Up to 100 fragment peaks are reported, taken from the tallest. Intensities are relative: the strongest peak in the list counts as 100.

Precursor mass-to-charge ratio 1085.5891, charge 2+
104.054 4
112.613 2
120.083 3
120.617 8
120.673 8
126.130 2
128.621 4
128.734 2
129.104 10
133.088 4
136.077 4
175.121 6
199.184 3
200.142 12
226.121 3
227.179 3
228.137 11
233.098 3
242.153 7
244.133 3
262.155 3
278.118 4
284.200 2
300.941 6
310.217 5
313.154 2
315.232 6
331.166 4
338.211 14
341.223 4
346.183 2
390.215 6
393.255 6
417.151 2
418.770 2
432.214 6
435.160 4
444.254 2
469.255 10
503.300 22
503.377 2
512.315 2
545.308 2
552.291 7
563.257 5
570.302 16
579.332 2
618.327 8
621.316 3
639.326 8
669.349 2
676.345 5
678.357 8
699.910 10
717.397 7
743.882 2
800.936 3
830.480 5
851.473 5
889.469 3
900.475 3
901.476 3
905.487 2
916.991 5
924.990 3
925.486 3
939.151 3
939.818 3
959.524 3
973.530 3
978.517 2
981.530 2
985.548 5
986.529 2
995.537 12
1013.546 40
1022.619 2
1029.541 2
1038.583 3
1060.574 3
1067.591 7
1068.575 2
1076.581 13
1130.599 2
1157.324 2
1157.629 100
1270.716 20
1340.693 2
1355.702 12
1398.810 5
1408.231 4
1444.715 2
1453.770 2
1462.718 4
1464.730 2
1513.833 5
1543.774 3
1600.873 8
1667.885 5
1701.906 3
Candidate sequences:
- (pyro)-QIIMTSDKLPTEIVDLQSR, probability 99%
Molecular formula: C94H160N24O32S | Calculated monoisotopic mass: 2169.1351 Da | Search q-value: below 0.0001 | Precursor neutral mass: 2169.164 Da
Fragment ions: 175.121 y1+ +R | 262.155 y2+ +S | 390.215 y3+ +Q | 503.300 y4+ +L | 618.327 y5+ +D | 717.397 y6+ +V | 830.480 y7+ +I | 959.524 y8+ +E | 1060.574 y9+ +T | 1157.629 y10+ +P | 1270.716 y11+ +L | 1398.810 y12+ +K | 699.910 y12++ | 1513.833 y13+ +D | 1600.873 y14+ +S | 800.936 y14++ | 916.991 y16++ +MT | 973.530 y17++ +I | 338.211 b3+ +(pyro)-QII | 469.255 b4+ +M | 570.302 b5+ +T | 1013.546 b9+ | 1340.693 b12+ +PTE | 1453.770 b13+ +I | 1667.885 b15+ +VD | 552.291 b5-H2O+ | 639.326 b6-H2O+ | 995.537 b9-H2O+ | 310.217 a3+ | 985.548 a9+ | 1076.581 precursor-H2O++ | 199.184 internal II-CO | 227.179 internal II | 233.098 internal MT | 242.153 internal LQ | 244.133 internal DK | 313.154 internal SDK-H2O | 331.166 internal SDK | 346.183 internal IMT | 432.214 internal TSDK | 435.160 internal MTSD | 444.254 internal SDKL | 104.054 immonium M

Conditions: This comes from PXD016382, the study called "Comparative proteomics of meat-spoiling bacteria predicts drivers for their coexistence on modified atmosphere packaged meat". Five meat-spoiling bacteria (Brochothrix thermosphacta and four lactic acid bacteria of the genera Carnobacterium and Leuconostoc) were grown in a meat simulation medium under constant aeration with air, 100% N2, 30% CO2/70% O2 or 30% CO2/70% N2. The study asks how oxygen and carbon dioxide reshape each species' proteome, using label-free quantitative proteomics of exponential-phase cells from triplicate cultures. The sample: material: bacterial cells; medium: meat simulation medium; time: exponential growth phase. Digestion enzyme: trypsin. The measurements used Q Exactive HF-X as the mass spectrometer and HCD for fragmentation.